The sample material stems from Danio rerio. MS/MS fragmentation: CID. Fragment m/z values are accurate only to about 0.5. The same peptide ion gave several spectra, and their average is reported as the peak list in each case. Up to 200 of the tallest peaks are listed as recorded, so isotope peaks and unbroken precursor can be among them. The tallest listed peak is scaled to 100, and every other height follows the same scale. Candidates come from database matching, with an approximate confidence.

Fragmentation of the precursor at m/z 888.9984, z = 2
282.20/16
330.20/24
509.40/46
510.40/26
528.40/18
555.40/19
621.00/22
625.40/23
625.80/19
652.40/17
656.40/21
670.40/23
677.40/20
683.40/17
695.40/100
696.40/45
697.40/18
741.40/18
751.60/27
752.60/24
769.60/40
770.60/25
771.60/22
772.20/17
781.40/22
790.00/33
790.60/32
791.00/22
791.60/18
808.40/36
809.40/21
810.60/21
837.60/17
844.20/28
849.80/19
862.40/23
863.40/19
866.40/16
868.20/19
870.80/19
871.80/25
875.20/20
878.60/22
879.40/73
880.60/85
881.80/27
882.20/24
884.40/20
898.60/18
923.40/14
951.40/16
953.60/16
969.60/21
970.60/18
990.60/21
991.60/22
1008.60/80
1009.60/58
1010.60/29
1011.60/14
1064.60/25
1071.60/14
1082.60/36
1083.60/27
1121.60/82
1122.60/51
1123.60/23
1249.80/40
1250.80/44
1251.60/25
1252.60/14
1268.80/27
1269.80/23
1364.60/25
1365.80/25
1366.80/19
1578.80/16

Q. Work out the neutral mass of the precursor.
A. 1775.982 Da [(m/z − 1.00728) × 2].

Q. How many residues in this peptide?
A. It has 15 residues.

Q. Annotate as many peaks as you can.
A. 509.40 [y4]; 695.40 [y5 +W]; 808.40 [y6 +I]; 879.40 [y7 +A]; 1008.60 [y8 +E]; 1121.60 [y9 +I]; 1249.80 [y10 +K]; 625.40 [y10 2+]; 1364.60 [y11 +D]; 1578.80 [y13 +TL]; 790.00 [y13 2+]; 528.40 [b5]; 656.40 [b6 +K]; 769.60 [b7 +I]; 898.60 [b8 +E]; 969.60 [b9 +A]; 1082.60 [b10 +I]; 1268.80 [b11 +W]; 677.40 [y5-H2O]; 862.40 [y7-NH3]; 990.60 [y8-H2O]; 991.60 [y8-NH3]; 282.20 [b3-H2O]; 751.60 [b7-H2O]; 1064.60 [b10-H2O]; 1250.80 [b11-H2O]; 696.40 [y5 13C]; 770.60 [b7 13C]; 809.40 [y6 13C]; 1009.60 [y8 13C]; 1083.60 [b10 13C]; 1122.60 [y9 13C]; 1269.80 [b11 13C]

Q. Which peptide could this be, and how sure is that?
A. VVTLDKIEAIWSQFK
ID confidence: 0.99

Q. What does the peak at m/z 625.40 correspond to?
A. What appears at m/z 625.40 is y10 2+, namely the last 10 residues (KIEAIWSQFK), charge 2+.